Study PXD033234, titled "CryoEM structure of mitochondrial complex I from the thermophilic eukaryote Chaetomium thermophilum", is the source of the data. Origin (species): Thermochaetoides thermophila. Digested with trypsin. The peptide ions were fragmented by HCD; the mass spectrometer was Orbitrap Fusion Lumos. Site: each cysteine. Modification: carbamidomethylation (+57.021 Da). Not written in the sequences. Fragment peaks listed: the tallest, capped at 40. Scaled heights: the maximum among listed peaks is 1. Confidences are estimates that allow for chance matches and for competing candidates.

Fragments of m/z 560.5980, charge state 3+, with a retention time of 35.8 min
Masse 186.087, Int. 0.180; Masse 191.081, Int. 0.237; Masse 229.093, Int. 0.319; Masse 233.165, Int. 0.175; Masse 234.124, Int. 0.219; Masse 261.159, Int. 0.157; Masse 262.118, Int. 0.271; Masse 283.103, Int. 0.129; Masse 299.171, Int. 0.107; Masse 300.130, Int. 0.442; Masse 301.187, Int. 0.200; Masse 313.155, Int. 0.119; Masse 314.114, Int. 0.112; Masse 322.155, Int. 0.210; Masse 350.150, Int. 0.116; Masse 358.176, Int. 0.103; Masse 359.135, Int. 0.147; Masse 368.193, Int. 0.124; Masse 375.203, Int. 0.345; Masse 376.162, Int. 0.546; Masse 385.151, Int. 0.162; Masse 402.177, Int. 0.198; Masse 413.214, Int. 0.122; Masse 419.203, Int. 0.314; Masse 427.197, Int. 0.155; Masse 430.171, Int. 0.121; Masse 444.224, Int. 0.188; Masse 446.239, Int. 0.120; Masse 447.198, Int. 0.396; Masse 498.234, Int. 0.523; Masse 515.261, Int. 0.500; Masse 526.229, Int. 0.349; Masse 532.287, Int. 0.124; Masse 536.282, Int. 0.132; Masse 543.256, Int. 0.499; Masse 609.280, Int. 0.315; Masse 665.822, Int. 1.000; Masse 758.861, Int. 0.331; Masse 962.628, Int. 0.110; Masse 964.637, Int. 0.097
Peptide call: YWLSERSYGEFSR
Probability correct: 0.90
Chemical formula: C77H106N20O23
Calculated mass: 1678.7740 Da
Explained intensity: 25%
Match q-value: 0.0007
From protein: Putative heat shock protein (CTHT_0042100, G0SAF6)
Position in protein: 142-154
Annotated peaks: 322.155 is a2+, 350.150 is b2+, 543.256 is b8++, 609.280 is y10++, 665.822 is y11++, 758.861 is y12++